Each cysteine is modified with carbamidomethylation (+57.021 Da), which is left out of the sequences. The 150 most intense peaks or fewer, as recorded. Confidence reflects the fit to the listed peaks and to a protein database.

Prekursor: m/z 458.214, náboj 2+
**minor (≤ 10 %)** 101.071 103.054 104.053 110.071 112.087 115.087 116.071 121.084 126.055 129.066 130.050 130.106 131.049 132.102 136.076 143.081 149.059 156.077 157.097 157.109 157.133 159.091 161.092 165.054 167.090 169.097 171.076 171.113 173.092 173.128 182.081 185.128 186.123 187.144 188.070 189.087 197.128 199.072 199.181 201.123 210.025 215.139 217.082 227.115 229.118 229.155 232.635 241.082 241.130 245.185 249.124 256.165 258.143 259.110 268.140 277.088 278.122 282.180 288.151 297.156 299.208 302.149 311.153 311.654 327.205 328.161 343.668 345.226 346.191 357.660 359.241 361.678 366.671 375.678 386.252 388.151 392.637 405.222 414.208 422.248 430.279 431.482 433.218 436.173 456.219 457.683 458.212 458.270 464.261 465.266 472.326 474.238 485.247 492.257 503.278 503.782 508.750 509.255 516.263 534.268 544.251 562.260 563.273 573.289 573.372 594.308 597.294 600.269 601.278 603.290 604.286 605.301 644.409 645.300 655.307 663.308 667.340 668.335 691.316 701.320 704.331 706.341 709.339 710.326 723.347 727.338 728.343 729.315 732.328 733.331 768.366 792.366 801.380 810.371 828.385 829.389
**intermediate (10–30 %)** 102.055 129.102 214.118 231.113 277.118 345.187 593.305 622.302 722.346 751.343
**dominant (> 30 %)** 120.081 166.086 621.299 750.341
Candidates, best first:
#1 STRFEEF, probability 99%
PTMs: none
Calculated monoisotopic mass: 914.4134 Da
Intensity explained: 64%
Bonds covered: 6 of 6
Source protein: 2-oxoglutarate dehydrogenase complex component E1 (OGDH, Q02218)
Location: 261-267
Species: Homo sapiens
Measured neutral mass: 914.413 Da
Cleavage: one end was not made by the enzyme
Identified fragments:
- imm(F), 120.081
- y1, 166.086
- b6, 750.341
- b5, 621.299
- a6, 722.346
- y2-H2O, 277.118
- imm(E), 102.055
- a5, 593.305
- b3, 345.187
- b6 iso1, 751.343
- b5 iso1, 622.302
- a6 iso1, 723.347
- a2, 161.092
- b2, 189.087
- b4, 492.257
- imm(F) iso1, 121.084
- y5, 727.338
- a5 iso1, 594.308
- b6-H2O, 732.328
- a4, 464.261
- b5-H2O, 603.290
- y1 iso1, 167.090
- internal RFEE, 562.260
- b3-NH3, 328.161
- y2-H2O iso1, 278.122
- b5-H2O 2+, 302.149
- internal TRFE, 534.268
- b5 2+, 311.153
- y6, 828.385
- y5 iso1, 728.343
- imm(R-NH3), 112.087
- y6-H2O, 810.371
- internal RFE, 433.218
- b3 iso1, 346.191
- b6-H2O 2+, 366.671
- b2-H2O, 171.076
- internal TRF, 405.222
- b5 2+ iso1, 311.654
- a4 iso1, 465.266
- precursor 2+, 458.212
- b6 2+, 375.678
- y6 iso1, 829.389
- b6-H2O iso1, 733.331

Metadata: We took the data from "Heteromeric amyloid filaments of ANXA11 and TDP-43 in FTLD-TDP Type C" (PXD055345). Organism: Homo sapiens. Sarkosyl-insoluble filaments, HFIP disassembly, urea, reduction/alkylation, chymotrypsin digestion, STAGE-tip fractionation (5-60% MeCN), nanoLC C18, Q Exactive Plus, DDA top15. Sample conditions: material: prefrontal cortex, sarkosyl-insoluble filament extract; clinical group: FTLD-TDP type C; extract: sarkosyl-insoluble, chymotrypsin digest; fraction: 1. Enzymatic digestion was performed using chymotrypsin. Data were collected with HCD fragmentation on Q Exactive Plus.